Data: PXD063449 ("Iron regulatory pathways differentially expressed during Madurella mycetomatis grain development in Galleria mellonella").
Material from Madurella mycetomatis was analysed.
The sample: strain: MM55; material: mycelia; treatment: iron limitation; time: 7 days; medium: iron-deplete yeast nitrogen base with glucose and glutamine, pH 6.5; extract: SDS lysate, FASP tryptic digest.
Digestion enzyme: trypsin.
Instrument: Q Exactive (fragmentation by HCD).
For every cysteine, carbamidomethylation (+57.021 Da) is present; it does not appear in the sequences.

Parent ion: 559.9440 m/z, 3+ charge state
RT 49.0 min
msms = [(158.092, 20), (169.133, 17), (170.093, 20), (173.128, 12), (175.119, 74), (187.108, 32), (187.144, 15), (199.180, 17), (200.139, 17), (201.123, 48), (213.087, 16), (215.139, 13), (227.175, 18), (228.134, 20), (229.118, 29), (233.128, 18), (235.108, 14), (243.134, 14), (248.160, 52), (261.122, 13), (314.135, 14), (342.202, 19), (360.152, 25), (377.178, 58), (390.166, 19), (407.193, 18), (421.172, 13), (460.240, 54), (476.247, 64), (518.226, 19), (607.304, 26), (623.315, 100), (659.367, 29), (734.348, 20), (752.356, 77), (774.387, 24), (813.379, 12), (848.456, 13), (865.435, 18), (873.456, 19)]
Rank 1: YKDFGTTLEFVSDR (very high, 99%)
Modified residues: none
Error: +3.3 ppm
Bonds covered: 7 of 13
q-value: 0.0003
Observed mass: 1676.810 Da
Order not shown by the fragments: Y1-D3, F4-T7, S12-D13
Peak identities:
y_1-NH3: 158.092
y_1: 175.119
int(VS): 187.108
int(TL-CO): 187.144
int(TL): 215.139
int(LE): 243.134
y_3-NH3: 360.152
y_3: 377.178
b_3-NH3: 390.166
b_3: 407.193
int(DFGT): 421.172
y_4: 476.247
y_5: 623.315
y_6-H2O: 734.348
y_6: 752.356
b_7: 813.379
y_7: 865.435